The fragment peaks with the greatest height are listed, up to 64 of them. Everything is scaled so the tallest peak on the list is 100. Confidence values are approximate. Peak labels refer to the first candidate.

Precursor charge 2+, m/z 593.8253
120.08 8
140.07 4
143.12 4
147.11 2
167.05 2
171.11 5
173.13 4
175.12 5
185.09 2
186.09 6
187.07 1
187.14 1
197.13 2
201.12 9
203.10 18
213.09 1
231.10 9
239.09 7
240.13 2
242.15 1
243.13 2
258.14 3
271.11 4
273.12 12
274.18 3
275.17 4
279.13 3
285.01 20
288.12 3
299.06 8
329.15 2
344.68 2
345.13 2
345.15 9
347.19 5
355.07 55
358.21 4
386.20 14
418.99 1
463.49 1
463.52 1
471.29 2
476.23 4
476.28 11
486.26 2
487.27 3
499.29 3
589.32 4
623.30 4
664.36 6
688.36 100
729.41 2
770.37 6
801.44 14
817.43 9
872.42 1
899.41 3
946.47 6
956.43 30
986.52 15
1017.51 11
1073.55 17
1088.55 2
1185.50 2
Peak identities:
| m/z | ion |
|---|---|
| 175.12 | y1 +R |
| 476.28 | y4 +SLT |
| 688.36 | y6 +PD |
| 344.68 | y6 2+ |
| 801.44 | y7 +I |
| 986.52 | y9 +GQ |
| 1073.55 | y10 +S |
| 201.12 | b2 +IS |
| 258.14 | b3 +G |
| 386.20 | b4 +Q |
| 499.29 | b5 +I |
| 240.13 | b3-H2O |
| 173.13 | a2 |
| 358.21 | a4 |
| 471.29 | a5 |
| 273.12 | int. SGQ |
Best candidate: ISGQIPDSLTR
Estimated confidence: very high, 99%
Calculated mass: 1185.6354 Da
Explained intensity: 42%
Cleavages seen: 7 of 10
Taxon: Arabidopsis thaliana
Observed mass: 1185.636 Da

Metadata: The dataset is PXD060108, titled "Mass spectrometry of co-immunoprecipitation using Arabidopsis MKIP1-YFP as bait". The biological source of the sample is Arabidopsis thaliana. Co-immunoprecipitation with anti-YFP beads coupled to shotgun proteomics was used to identify proteins bound to the plastid protein MKIP1 in Arabidopsis lines expressing MKIP1-YFP, with untransformed wild-type (Col-0) plants as controls. Three independent experiments with multiple replicate plants were analysed separately. Recorded for this sample: strain: Col-0; extract: anti-YFP co-immunoprecipitate. Digestion was done with trypsin. Instrument for these spectra: Q Exactive. The software merged each recognised isotope cluster into one peak at charge 1.